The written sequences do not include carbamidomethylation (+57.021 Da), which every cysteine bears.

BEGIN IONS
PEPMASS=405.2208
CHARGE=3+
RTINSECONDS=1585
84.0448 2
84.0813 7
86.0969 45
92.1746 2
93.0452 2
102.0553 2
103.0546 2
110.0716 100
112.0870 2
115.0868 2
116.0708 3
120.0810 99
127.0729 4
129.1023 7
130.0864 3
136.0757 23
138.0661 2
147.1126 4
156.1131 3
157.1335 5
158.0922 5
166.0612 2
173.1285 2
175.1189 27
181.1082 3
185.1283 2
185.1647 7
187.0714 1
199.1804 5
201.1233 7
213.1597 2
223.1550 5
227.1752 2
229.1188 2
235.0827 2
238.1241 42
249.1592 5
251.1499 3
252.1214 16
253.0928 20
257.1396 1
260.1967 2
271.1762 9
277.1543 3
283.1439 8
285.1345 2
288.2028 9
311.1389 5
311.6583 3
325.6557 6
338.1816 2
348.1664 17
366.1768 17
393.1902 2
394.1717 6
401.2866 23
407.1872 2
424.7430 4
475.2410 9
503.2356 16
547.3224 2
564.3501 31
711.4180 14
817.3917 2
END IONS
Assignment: HDLHFYILR (99%)
Modifications: none; Elemental formula: C58H84N16O13; Calculated mass: 1212.6404 Da; Matched intensity: 81%; Bond coverage: 7 of 8; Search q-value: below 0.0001; From protein: Dyp-type peroxidase (VSAL_I2360, B6EJR3); Protein positions: 105-113; Species: Aliivibrio salmonicida; Order not fixed by the main ion series: H1-D2
Explained peaks:
86.10: immonium L/I
110.07: immonium H
112.09: immonium R-NH3
120.08: immonium F
136.08: immonium Y
158.09: y(1)-NH3
175.12: y(1)
199.18: internal-IL-CO
201.12: internal-DL-CO
223.16: internal-LH-CO
227.18: internal-IL
229.12: internal-DL
235.08: b(2)-H2O
249.16: internal-YI-CO
251.15: internal-LH
252.12: b(4)++
253.09: b(2)
257.14: internal-HF-CO
271.18: y(2)-NH3
277.15: internal-YI
283.14: internal-FY-CO
285.13: internal-HF
288.20: y(2)
311.14: internal-FY
325.66: b(5)++
338.18: a(3)
348.17: b(3)-H2O
366.18: b(3)
401.29: y(3)
407.19: b(6)++
424.74: y(6)++
475.24: a(4)
503.24: b(4)
547.32: y(4)-NH3
564.35: y(4)
711.42: y(5)

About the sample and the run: The sample comes from Aliivibrio salmonicida LFI1238. Recorded for this sample: strain: LFI1238; medium: minimal medium with 1% beta-chitin as sole carbon source; time: mid-exponential phase. The proteins had been digested by trypsin. Data were collected with HCD fragmentation on Q Exactive.